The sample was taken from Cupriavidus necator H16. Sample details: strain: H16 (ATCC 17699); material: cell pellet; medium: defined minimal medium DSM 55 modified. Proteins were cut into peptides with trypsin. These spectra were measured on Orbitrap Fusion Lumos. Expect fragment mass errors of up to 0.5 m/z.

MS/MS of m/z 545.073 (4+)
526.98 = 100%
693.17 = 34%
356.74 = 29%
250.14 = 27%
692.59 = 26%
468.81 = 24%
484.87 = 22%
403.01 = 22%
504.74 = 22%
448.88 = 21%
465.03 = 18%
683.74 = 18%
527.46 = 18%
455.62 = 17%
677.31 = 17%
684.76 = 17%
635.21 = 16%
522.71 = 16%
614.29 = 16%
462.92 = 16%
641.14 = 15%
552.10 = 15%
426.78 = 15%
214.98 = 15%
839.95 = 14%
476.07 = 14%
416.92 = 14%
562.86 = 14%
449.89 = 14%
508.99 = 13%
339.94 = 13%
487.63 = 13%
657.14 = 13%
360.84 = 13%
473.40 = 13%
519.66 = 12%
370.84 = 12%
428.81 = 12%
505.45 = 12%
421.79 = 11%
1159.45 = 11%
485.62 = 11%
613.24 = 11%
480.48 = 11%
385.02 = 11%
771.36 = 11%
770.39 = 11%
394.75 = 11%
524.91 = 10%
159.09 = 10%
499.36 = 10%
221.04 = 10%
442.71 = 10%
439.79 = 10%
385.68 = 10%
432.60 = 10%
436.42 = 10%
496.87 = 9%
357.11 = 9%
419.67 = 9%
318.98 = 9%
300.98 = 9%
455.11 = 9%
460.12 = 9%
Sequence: KKQLDIVKPEDLGVDVKPR, 0.99
Chemical formula: C97H169N27O29 | Calculated mass: 2176.2580 Da | Protein match: Electron transfer flavoprotein subunit beta (fixA, Q0KDG0) | Organism: Cupriavidus necator | Observed mass: 2176.263 Da | Residues whose order the peaks leave open: K1-I6, V7-L12, G13-V14, V16-R19
Identified fragments:
250.14: y4++ or b4++
484.87: y13+++
499.36: y4+
613.24: b5+ or y11++
614.29: y5+
770.39: y7+
839.95: b15++